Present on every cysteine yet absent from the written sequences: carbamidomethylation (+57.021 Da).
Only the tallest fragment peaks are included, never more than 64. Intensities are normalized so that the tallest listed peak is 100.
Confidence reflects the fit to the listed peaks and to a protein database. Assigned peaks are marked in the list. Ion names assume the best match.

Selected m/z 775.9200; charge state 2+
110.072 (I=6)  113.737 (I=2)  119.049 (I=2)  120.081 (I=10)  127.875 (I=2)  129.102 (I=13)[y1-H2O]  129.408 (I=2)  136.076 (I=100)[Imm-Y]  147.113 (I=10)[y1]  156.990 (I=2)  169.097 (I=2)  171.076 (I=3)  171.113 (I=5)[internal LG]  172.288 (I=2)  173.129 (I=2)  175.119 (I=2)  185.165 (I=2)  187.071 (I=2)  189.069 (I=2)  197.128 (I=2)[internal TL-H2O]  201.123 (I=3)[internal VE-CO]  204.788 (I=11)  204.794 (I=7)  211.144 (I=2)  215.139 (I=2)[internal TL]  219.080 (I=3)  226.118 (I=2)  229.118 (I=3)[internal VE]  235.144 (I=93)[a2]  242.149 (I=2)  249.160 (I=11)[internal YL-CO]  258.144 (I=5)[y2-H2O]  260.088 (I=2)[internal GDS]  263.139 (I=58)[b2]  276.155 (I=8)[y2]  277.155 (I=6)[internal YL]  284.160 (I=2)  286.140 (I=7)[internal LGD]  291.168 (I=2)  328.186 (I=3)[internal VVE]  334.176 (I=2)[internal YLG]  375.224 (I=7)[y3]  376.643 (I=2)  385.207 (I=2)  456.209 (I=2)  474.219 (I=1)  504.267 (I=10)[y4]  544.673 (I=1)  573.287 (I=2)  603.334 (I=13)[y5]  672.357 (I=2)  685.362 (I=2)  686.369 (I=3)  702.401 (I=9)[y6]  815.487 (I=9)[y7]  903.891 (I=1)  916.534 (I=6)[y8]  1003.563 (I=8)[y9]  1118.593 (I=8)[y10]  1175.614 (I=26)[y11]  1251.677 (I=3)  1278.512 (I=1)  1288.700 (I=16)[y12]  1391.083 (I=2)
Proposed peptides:
1. VYLGDSTLVVEVEK, probability 99%
Mods: none
Monoisotopic mass: 1549.8239 Da
Mass error: +1.0 ppm
Bond coverage: 12 of 13
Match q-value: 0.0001

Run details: enzyme=trypsin. For these measurements the instrument was Q Exactive.